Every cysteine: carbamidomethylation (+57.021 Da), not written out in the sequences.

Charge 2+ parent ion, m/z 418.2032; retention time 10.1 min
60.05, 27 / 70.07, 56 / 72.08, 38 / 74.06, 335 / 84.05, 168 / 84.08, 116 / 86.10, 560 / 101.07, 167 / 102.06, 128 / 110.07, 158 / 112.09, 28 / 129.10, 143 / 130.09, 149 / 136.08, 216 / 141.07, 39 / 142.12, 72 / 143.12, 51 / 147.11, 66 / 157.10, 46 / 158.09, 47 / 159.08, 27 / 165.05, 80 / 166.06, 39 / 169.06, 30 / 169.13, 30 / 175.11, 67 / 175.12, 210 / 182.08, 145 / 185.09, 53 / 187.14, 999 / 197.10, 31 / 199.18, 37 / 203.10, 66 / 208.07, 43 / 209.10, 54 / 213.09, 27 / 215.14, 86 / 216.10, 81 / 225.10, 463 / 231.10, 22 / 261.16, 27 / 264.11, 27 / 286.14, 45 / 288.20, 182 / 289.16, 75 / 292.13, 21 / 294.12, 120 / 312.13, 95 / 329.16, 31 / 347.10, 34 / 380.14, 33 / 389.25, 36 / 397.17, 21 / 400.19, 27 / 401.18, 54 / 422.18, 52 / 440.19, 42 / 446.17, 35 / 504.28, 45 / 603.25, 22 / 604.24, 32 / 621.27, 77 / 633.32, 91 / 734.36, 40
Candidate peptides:
  TISHSQY, weak, 60%
What each peak is: y1 182.08, y3 397.17, y5 621.27, y6 734.36, b2 215.14, y2-H2O 292.13, y3-NH3 380.14, y5-H2O 603.25, y5-NH3 604.24, a1 74.06, a2 187.14, int. SH-CO 197.10, int. SQ 216.10, int. SH 225.10, int. SHS-H2O 294.12, int. SHS 312.13, int. SHSQ 440.19, imm. S 60.05, imm. Q-NH3 84.05, imm. L/I 86.10, imm. Q 101.07, imm. H 110.07, imm. Y 136.08

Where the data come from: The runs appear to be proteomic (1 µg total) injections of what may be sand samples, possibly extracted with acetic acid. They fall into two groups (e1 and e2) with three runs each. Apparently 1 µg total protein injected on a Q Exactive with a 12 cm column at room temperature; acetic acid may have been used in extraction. The proteins had been digested by trypsin. Fragmentation | HCD.